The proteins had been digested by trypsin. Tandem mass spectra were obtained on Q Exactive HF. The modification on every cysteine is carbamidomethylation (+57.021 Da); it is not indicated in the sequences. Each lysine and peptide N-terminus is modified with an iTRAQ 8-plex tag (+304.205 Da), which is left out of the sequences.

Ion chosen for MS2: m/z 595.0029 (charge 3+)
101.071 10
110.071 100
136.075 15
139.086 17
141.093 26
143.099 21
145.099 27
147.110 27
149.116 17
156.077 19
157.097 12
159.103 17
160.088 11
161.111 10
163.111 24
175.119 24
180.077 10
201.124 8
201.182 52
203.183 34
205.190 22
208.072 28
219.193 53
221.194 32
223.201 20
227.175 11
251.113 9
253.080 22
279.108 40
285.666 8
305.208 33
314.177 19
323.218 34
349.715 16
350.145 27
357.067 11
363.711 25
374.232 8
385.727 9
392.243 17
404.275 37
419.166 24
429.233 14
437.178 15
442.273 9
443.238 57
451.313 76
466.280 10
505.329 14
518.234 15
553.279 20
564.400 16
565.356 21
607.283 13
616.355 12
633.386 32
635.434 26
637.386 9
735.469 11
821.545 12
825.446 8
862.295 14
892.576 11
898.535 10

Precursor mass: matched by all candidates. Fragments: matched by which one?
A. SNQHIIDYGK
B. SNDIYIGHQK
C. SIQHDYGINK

C, sequence SIQHDYGINK. Ion matches (b and y): 2 for A, 2 for B and 10 for C.

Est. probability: 0.99
Fragment ions: 101.071: Imm-Q, 110.071: Imm-H, 136.075: Imm-Y, 385.727: b(4)^2+, 392.243: b(1), 443.238: b(5)^2+, 451.313: y(1), 505.329: b(2), 553.279: b(7)^2+, 565.356: y(2), 616.355: b(3)-17, 633.386: b(3), 735.469: y(4), 898.535: y(5)